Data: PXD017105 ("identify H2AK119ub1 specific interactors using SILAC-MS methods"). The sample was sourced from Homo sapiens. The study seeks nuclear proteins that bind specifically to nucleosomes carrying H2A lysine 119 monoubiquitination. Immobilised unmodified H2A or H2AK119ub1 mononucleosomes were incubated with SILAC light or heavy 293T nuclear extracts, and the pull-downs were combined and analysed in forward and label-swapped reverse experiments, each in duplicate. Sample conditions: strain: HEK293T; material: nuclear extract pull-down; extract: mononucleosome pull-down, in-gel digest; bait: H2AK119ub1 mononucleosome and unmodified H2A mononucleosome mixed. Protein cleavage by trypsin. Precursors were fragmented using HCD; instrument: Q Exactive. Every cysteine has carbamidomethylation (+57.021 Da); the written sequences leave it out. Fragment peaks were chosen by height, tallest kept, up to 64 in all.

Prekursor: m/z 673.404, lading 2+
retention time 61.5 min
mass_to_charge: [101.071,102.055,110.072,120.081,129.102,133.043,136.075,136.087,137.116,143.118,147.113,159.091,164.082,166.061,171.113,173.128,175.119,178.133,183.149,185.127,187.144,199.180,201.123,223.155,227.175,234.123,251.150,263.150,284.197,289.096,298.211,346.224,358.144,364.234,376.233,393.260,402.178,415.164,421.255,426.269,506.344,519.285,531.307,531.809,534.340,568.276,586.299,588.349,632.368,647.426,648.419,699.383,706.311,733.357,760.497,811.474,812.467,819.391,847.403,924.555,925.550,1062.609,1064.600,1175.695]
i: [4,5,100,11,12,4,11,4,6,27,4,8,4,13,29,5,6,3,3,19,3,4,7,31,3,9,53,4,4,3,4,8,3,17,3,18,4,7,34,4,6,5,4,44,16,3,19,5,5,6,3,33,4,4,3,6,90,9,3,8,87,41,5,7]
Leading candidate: AVIHLLLCQLR(+10.01) (near certain)
Monoisotopic mass: 1344.7939 Da | Share of listed intensity explained: 78% | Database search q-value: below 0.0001 | Organism: Homo sapiens | Neutral mass: 1344.793 Da | Order not fixed by the main ion series: A1-V2
Explained peaks: 185.127 is y(1) +R(+10.01), 298.211 is y(2) +L, 426.269 is y(3) +Q, 586.299 is y(4) +C, 699.383 is y(5) +L, 812.467 is y(6) +L, 925.550 is y(7) +L, 1062.609 is y(8) +H, 531.809 is y(8)++, 1175.695 is y(9) +I, 588.349 is y(9)++, 171.113 is b(2) +AV, 284.197 is b(3) +I, 421.255 is b(4) +H, 534.340 is b(5) +L, 647.426 is b(6) +L, 143.118 is a(2), 393.260 is a(4), 506.344 is a(5), 199.180 is int LL-CO, 223.155 is int IH-CO, 227.175 is int LL, 251.150 is int IH, 289.096 is int CQ, 364.234 is int IHL, 402.178 is int LCQ, 101.071 is Imm-Q, 110.072 is Imm-H, 133.043 is Imm-C(cam)